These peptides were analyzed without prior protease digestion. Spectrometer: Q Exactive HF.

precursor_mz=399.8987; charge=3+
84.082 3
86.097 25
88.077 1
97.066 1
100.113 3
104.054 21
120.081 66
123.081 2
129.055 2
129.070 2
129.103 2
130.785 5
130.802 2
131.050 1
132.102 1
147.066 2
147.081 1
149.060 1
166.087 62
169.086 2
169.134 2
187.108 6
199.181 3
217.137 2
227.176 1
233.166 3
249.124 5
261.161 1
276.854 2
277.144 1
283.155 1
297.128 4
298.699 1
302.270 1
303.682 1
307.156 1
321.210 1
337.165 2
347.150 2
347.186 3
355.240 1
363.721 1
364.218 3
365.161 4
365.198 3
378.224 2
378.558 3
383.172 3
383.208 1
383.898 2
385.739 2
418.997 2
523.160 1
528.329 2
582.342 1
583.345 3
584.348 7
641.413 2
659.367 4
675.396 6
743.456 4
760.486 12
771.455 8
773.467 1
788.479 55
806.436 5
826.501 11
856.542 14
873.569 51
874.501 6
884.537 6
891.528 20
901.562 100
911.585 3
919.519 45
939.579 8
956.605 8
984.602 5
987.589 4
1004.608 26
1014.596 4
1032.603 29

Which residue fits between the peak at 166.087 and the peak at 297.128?
Difference 131.041, in line with methionine (M) (residue mass 131.040).

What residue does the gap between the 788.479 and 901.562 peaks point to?
A difference of 113.083 is observed; it matches leucine or isoleucine (L/I), residue mass 113.084.

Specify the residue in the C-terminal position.
Phenylalanine (F)

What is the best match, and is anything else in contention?
1. KRKDFLIMF (very high)

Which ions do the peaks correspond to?
imm K-NH3 84.082; imm L/I 86.097; imm M 104.054; imm F 120.081; y1 166.087; int(LI-CO) 199.181; int(LI) 227.176; int(FL-CO) 233.166; int(FL) 261.161; y2 297.128; b6-H2O++ 385.739; b4 528.329; b5 675.396; a6 760.486; b6-NH3 771.455; b6 788.479; a7 873.569; b7-NH3 884.537; b7 901.562; a8 1004.608; b8-H2O 1014.596; b8 1032.603

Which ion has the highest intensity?
m/z 901.562 corresponds to b7, i.e. the first 7 residues (KRKDFLI), charge 1+.

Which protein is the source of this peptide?
Ceramide synthase 5 (CERS5, Q8N5B7), residues 210 to 218.